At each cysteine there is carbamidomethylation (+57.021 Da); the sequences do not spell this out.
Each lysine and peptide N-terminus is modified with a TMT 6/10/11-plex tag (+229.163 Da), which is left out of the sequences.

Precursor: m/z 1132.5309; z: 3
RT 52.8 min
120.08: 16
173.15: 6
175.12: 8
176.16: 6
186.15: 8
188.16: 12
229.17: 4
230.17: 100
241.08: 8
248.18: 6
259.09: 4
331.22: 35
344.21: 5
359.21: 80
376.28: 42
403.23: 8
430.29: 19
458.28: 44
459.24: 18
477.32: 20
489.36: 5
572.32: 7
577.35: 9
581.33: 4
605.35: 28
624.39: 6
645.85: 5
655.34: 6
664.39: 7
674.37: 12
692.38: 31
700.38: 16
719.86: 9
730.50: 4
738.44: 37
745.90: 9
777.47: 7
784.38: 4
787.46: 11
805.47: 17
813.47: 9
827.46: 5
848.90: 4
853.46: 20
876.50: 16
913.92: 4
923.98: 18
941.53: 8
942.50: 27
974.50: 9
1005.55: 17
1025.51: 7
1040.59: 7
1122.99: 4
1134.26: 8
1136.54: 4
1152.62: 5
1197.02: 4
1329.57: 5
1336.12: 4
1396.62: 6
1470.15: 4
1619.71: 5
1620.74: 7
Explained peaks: y1 (376.28), y2 (477.32), y3 (624.39), y4 (738.44), y5 (853.46), y7 (1025.51), y9(2+) (655.34), y10(2+) (719.86), y11(2+) (784.38), y12(2+) (848.90), b1 (359.21), b2 (458.28), b3 (605.35), b4 (692.38), b5 (805.47), b6 (876.50), b7 (1005.55), b8 (1152.62), b20(2+) (1329.57), y8-NH3 (1136.54), b4-H2O (674.37), b5-H2O (787.46), a1 (331.22), a2 (430.29), a3 (577.35), a4 (664.39), a5 (777.47), EE-H2O internal (241.08), EE internal (259.09), Imm-F (120.08), tag ion (230.17)
Matches:
* EVFSLAEFCEEEEEERQGDDNFTK | 99%
Elemental formula: C140[13C]8H221N33[15N]2O54S
Calculated mass: 3394.5553 Da
Precursor error: +4.6 ppm
Protein: Protein FAM114A2 (Fam114a2, Q8VE88)
Location: 284-307
Taxon: Mus musculus

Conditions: Sample organism: Mus musculus. Conditions of this sample: strain: C57BL/6 background; material: tibialis anterior muscle; health: mixed: healthy and Duchenne muscular dystrophy models; time: 80 weeks of age; multiplexed genotypes: wild type, mdx, mdx52 (3 mice each); fraction: IEF fraction 09. The protease here was trypsin. Spectra from Q Exactive, fragmentation method HCD.